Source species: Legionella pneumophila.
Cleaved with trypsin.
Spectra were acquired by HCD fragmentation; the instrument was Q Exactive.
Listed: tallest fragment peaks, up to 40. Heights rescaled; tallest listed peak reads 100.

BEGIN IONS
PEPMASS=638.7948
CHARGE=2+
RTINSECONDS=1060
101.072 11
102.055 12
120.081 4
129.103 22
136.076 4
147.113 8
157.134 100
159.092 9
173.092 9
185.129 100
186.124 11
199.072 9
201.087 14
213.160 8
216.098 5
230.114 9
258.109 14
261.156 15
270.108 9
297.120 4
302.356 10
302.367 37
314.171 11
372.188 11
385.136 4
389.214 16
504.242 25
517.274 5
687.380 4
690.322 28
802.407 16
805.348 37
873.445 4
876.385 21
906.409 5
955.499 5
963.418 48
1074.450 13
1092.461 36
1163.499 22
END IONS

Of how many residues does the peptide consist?
It contains 11 residues.

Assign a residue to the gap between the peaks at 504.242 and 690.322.
For a gap of 186.080, the match is tryptophan (W), with residue mass 186.079.

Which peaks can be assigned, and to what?
101.072 = imm Q, 129.103 = y1-H2O, 147.113 = y1, 157.134 = a2, 159.092 = imm W, 173.092 = int. AQ[+0.9840]-CO, 185.129 = b2, 201.087 = int. AQ[+0.9840], 261.156 = y2, 314.171 = b3, 372.188 = y3-NH3, 389.214 = y3, 504.242 = y4, 690.322 = y5, 805.348 = y6, 876.385 = y7, 963.418 = y8, 1074.450 = y9-H2O, 1092.461 = y9, 1163.499 = y10

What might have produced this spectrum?
* LAQ[+0.9840]SADWDQNK | near certain, 99%

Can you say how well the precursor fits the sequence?
A theoretical m/z of 638.7938 puts the error at +1.5 ppm.

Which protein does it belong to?
AsmA domain-containing protein (lpg0900, Q5ZX33), residues 386 to 396.

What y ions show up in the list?
y1, y2, y3, y4, y5, y6, y7, y8, y9 and y10.

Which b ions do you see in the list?
b2 and b3.